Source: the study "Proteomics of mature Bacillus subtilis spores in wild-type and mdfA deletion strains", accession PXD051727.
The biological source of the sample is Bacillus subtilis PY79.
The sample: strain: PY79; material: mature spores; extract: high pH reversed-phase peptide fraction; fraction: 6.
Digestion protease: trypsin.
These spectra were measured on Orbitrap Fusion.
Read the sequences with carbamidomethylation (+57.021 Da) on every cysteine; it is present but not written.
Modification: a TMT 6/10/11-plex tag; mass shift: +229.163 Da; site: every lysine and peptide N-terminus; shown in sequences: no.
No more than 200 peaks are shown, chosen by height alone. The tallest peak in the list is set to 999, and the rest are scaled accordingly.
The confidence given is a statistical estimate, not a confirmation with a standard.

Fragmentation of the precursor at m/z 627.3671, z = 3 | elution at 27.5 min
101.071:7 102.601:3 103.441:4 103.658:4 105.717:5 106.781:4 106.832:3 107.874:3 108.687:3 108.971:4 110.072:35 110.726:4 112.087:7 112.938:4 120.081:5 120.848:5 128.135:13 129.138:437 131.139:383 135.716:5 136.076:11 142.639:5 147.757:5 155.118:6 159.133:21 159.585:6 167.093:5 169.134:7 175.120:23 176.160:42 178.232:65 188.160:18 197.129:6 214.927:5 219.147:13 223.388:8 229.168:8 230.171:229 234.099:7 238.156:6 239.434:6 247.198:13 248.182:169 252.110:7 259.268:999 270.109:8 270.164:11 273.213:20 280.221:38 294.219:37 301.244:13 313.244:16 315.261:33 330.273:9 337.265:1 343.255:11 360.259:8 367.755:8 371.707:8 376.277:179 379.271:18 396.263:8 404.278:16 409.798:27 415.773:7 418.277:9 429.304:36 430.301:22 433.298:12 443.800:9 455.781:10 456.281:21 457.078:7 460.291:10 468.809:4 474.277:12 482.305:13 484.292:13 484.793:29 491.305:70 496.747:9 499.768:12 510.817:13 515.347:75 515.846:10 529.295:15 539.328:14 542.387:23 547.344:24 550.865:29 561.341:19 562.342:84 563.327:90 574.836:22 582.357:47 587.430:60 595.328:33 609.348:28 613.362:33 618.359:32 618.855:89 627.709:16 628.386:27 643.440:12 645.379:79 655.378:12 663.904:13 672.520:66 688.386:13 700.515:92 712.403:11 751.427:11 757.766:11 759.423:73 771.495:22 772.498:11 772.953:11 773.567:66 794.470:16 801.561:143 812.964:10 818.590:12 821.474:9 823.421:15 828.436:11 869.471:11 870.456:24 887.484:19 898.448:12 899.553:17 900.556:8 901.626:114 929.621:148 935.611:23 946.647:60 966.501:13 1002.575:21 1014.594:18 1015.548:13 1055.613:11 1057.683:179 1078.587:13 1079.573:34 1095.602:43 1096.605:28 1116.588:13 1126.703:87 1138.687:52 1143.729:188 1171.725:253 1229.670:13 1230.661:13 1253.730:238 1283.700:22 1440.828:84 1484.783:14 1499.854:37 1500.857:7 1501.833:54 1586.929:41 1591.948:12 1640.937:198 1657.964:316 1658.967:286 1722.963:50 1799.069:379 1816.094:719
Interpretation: KLTQQNM[Oxidation]ADK, probability 0.99
Formula: C72[13C]12H145N18[15N]3O24S; Matched intensity: 35%; Cleavages seen: 9 of 9; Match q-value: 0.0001; Protein's organism: Bacillus subtilis
Fragment ions: 129.138 -> reporter ion, 131.139 -> reporter ion, 1171.725 -> b6, 230.171 -> intact tag, 1143.729 -> a6, 1057.683 -> b5, 376.277 -> y1, 929.621 -> b4, 801.561 -> b3, 901.626 -> a4, 700.515 -> b2, 1440.828 -> b9-CH4SO, 562.342 -> y3, 645.379 -> y4-CH4SO, 759.423 -> y5-CH4SO, 491.305 -> y2, 773.567 -> a3, 672.520 -> a2, 587.430 -> b1, 294.219 -> b1^2, 887.484 -> y6-CH4SO, 823.421 -> y5, 128.135 -> reporter ion, 1229.670 -> y9-CH4SO, 1116.588 -> y8-CH4SO, 474.277 -> y2-NH3, 101.071 -> Q immonium